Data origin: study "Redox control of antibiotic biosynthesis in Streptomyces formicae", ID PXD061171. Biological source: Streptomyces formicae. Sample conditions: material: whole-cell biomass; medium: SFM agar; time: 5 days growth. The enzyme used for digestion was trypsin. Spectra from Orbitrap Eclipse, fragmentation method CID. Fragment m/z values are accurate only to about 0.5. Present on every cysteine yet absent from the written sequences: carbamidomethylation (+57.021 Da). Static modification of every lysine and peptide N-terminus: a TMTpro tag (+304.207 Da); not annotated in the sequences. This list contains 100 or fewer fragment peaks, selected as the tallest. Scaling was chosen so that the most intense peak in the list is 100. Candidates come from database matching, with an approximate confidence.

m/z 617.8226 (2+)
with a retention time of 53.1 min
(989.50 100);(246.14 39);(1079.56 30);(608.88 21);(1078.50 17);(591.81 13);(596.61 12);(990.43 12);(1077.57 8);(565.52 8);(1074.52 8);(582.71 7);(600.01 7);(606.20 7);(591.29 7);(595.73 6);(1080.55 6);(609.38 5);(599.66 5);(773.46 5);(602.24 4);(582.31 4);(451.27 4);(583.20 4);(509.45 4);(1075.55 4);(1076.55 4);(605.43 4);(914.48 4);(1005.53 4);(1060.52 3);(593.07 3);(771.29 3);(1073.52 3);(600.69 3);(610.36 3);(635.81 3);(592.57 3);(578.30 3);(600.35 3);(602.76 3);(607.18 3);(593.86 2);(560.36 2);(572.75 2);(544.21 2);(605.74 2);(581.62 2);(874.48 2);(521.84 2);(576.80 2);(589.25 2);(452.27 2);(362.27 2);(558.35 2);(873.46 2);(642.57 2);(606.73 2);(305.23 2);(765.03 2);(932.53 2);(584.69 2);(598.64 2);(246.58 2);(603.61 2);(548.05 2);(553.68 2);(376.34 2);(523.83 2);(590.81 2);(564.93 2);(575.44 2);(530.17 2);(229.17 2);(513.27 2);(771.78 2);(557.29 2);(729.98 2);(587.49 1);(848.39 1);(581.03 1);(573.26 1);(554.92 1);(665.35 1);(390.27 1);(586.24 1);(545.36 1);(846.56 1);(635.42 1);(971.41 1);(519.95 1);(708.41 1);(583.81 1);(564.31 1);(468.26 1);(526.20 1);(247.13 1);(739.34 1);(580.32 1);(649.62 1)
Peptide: GFTYTDAR
Match confidence: secure
Modifications: only the fixed ones
Formula: C49[13C]7H84N12[15N]2O17
Mass error: -0.6 ppm
Matched intensity: 39%
Bonds covered: 5 of 7
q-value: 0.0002
Protein: Purple acid phosphatase/fibronectin domain protein (KY5_7861, A0A291QME8)
Protein's organism: Streptomyces formicae
Precursor neutral mass: 1233.631 Da
Order taken from the database: G1-F2, T3-Y4
Peaks accounted for: 246.14 y2, 509.45 b2, 773.46 b4, 874.48 b5, 989.50 b6, 1060.52 b7, 582.31 a3, 608.88 prec-H2O^2, 990.43 b6 iso1